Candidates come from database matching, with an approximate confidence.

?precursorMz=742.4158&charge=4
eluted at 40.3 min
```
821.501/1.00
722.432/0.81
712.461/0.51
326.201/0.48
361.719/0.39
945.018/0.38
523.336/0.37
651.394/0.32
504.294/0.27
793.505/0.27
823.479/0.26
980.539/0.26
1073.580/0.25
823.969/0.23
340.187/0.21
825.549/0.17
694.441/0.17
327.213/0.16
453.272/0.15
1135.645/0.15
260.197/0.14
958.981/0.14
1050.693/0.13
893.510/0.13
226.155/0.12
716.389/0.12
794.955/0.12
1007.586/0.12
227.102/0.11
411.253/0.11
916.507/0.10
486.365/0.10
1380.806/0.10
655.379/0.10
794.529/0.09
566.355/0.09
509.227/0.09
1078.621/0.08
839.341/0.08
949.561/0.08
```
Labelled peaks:
  260.197 y2
  486.365 y4
  712.461 y6
  825.549 y7
  1050.693 y9
  1380.806 y12
  794.955 y14^2
  916.507 y16^2
  945.018 y17^2
  980.539 y18^2
  1073.580 y19^2
  327.213 b2
  523.336 b4
  651.394 b5
  326.201 b5^2
  722.432 b6
  361.719 b6^2
  821.501 b7
  411.253 b7^2
  1007.586 b8
  504.294 b8^2
  1078.621 b9
  1135.645 b10
  958.981 b17^2
  694.441 a6
  793.505 a7
  226.155 PK internal
  227.102 PE internal
  340.187 LPE internal
  453.272 LPEL internal
  566.355 PELLL internal
Match: [Carbamidomethyl]-RIPVQAVWAGWGHASENPKLPELLLK (more likely than not)
Observed mass: 2965.634 Da

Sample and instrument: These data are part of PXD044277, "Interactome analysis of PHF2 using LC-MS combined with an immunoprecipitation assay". In terms of species, the sample is from Homo sapiens. Sample details: strain: HepG2; material: cells; genotype: overexpression of Flag/SBP-tagged PHF2; extract: streptavidin affinity pull-down; treatment: bait: Flag/SBP-PHF2. The digestion used trypsin. Note that the data were acquired on Q Exactive with HCD fragmentation.